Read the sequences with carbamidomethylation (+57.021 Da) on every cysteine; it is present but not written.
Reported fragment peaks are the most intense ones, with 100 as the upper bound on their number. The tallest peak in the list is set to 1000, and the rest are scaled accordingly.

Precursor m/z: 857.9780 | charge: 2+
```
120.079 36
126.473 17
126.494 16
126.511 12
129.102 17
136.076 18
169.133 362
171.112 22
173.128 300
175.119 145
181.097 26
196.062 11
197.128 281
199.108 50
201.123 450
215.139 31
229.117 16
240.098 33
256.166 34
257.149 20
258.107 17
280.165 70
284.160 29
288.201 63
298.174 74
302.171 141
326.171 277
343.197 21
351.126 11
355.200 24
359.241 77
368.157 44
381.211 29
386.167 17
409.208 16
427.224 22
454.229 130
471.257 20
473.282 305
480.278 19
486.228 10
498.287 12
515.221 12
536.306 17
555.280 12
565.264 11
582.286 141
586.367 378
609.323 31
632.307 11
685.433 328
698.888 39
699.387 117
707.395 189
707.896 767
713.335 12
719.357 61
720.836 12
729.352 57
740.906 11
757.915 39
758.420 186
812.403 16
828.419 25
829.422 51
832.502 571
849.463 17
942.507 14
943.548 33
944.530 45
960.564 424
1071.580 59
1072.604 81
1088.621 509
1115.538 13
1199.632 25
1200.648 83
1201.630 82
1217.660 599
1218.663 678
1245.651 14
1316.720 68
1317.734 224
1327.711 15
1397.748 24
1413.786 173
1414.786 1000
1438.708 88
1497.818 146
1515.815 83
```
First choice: SLTPVEQQFVINAIR, 99%
Chemical formula: C77H127N21O23
Calculated monoisotopic mass: 1713.9414 Da
Share of listed intensity explained: 68%
Cleavages seen: 13 of 14
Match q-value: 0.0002
Protein: Catalase (SMACR_06468, A0A8S8ZN54)
Cleavage: one end was not made by the enzyme
Residues whose order the peaks leave open: S1-L2
Fragment ions: immonium F (120.079) | int(PV-CO) (169.133) | int(TP-CO) (171.112) | a2 (173.128) | y1 (175.119) | int(TP-H2O) (181.097) | int(PV) (197.128) | int(TP) (199.108) | b2 (201.123) | int(LT) (215.139) | int(VE) (229.117) | int(EQ-H2O) (240.098) | int(EQ) (258.107) | int(TPV-H2O) (280.165) | b3-H2O (284.160) | y2 (288.201) | int(TPV) (298.174) | b3 (302.171) | int(PVE) (326.171) | y3 (359.241) | int(EQQ-H2O) (368.157) | b4-H2O (381.211) | int(EQQ) (386.167) | int(PVEQ) (454.229) | y4 (473.282) | b5-H2O (480.278) | b5 (498.287) | y9-NH3++ (536.306) | int(PVEQQ) (582.286) | y5 (586.367) | b6-H2O (609.323) | y6 (685.433) | y12-NH3++ (698.888) | y12++ (707.395) | int(PVEQQF) (729.352) | y13++ (757.915) | y7 (832.502) | precursor-NH3++ (849.463) | y8 (960.564) | y9 (1088.621) | y10 (1217.660) | y10 13C (1218.663) | y11 (1316.720) | y12 (1413.786) | y13-NH3 (1497.818)

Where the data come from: The sample material stems from Sordaria macrospora. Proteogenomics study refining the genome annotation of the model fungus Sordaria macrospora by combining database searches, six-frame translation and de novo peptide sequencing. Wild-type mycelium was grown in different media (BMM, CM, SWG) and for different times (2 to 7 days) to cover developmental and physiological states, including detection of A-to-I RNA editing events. Conditions of this sample: strain: R19027 (wild type); genotype: wild type; genome: PRJNA391581; material: mycelium; time: 7 days; medium: BMM liquid medium; method: trypsin digestion, pH 8. enzyme=trypsin.